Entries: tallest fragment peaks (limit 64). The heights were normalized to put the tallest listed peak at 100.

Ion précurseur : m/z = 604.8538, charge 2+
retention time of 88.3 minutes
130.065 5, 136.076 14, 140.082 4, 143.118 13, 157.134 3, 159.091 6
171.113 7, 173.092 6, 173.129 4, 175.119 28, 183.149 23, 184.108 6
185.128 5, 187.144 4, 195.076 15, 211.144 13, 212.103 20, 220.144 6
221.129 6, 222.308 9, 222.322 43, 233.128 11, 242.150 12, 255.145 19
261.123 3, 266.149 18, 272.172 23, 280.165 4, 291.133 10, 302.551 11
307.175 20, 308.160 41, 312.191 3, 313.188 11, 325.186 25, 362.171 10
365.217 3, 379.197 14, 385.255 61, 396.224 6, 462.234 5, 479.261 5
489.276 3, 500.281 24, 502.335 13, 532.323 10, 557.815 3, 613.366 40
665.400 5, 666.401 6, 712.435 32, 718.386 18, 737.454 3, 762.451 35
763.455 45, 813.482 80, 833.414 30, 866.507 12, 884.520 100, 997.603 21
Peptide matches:
1) NPLATVLDIPR [high]
Modifications: none; Explained intensity: 62%; Backbone bonds with an ion: 9 of 10; Neutral mass: 1207.693 Da
What each peak is:
175.12  y1
272.17  y2
385.26  y3
500.28  y4
613.37  y5
712.44  y6
813.48  y7
884.52  y8
997.60  y9
212.10  b2
325.19  b3
396.22  b4
255.15  y2-NH3
866.51  y8-H2O
195.08  b2-NH3
307.18  b3-H2O
308.16  b3-NH3
379.20  b4-NH3
479.26  b5-H2O
184.11  a2
157.13  int LA-CO
173.09  int AT
183.15  int PL-CO
185.13  int LA
211.14  int PL

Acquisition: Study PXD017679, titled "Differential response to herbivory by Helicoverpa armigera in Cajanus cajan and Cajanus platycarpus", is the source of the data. The sample was taken from Cajanus cajan. Sample conditions: material: leaf. The digestion used trypsin. Run on Q Exactive HF.